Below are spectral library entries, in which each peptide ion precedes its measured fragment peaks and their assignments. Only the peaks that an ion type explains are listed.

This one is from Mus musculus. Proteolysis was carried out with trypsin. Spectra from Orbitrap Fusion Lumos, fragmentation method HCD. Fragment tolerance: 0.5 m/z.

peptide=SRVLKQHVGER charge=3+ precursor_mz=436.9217
175.21 : 7 [y1] / 228.77 : 19 [b4²⁺] / 292.75 : 6 [b5²⁺] / 325.22 : 6 [b3-H2O] / 326.19 : 17 [b3-NH3] / 343.27 : 27 [b3] / 456.32 : 100 [b4] / 457.27 : 26 [b4 iso1] / 483.76 : 50 [y8²⁺] / 584.35 : 10 [b5]
597.30 : 6 [y5]
Assignment confidence: 0.99

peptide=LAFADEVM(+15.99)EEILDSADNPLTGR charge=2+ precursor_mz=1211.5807
543.26 : 98 [y5] / 657.29 : 41 [y6] / 746.29 : 35 [b7] / 772.15 : 41 [y7] / 843.42 : 35 [y8] / 930.40 : 67 [y9] / 1045.35 : 99 [y10] / 1046.42 : 66 [y10 iso1] / 1158.59 : 100 [y11] / 1159.46 : 60 [y11 iso1]
1271.64 : 47 [y12] / 1272.49 : 42 [y12 iso1] / 1400.62 : 37 [y13] / 1529.63 : 50 [y14]
Assignment confidence: 0.99

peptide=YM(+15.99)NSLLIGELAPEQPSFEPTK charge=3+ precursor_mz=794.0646
147.08 : 30 [y1] / 345.14 : 12 [y3] / 426.32 : 15 [b7²⁺] / 519.16 : 11 [b9²⁺] / 580.15 : 46 [y10²⁺] / 615.77 : 10 [y11²⁺] / 737.32 : 9 [y13²⁺] / 738.20 : 17 [b6] / 739.23 : 10 [b6 iso1] / 805.35 : 27 [y7]
806.30 : 14 [y7 iso1] / 834.39 : 8 [b7-NH3] / 851.31 : 15 [b7] / 908.31 : 10 [b8] / 1019.37 : 10 [b9-H2O] / 1037.37 : 32 [b9] / 1038.39 : 14 [b9 iso1] / 1159.46 : 100 [y10] / 1160.47 : 75 [y10 iso1] / 1221.44 : 10 [b11]
1230.41 : 16 [y11]
Assignment confidence: 0.99